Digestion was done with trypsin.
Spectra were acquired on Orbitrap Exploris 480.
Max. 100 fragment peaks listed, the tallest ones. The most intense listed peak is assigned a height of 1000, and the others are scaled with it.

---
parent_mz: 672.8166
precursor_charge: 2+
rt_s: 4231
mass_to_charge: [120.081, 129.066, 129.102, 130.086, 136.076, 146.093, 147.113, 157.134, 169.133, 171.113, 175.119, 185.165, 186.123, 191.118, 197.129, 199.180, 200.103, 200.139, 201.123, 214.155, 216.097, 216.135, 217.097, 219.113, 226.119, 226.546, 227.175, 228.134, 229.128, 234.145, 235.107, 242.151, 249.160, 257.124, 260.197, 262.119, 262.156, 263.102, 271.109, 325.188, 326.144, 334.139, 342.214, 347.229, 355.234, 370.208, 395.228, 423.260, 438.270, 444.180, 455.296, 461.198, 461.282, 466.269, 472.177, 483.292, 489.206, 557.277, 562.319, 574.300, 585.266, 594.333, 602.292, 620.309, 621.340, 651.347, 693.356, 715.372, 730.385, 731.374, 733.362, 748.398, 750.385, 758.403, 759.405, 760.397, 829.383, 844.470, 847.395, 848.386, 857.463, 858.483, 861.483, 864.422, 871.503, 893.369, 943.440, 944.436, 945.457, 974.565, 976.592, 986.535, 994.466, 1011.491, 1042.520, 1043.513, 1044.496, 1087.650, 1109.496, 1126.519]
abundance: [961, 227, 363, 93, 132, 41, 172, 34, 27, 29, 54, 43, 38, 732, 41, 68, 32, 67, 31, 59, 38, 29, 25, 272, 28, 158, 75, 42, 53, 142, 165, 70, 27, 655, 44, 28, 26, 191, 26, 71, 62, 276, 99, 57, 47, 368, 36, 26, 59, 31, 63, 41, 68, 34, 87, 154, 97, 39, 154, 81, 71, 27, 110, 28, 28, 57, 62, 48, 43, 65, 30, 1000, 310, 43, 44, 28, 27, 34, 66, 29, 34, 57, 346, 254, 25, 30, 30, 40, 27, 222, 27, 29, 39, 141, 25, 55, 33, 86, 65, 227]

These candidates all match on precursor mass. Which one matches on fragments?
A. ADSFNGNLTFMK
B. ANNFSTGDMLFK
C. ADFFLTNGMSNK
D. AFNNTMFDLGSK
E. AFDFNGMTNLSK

Selected: E, AFDFNGMTNLSK. For the b and y ions, the match counts are 1 for A, 1 for B, 4 for C, 4 for D and 11 for E.

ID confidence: 99%
Fragment annotation: 120.081 imm(F); 191.118 a2; 129.102 y1-H2O; 750.385 y7; 334.139 b3; 219.113 b2; 864.422 y8; 1126.519 y10; 147.113 y1; 562.319 y5; 234.145 y2; 1011.491 y9; 130.086 y1-NH3; 847.395 y8-NH3; 1109.496 y10-NH3; 693.356 y6; 347.229 y3; 994.466 y9-NH3; 216.135 y2-H2O
Further peaks fit a co-eluting peptide: GAQIIIPGGNYLK [z=2] - 129.066 b2; 257.124 b3; 260.197 y2; 370.208 b4; 423.260 y3; 483.292 b5; 651.347 y6; 748.398 y7; 861.483 y8; 974.565 y9; 1087.650 y10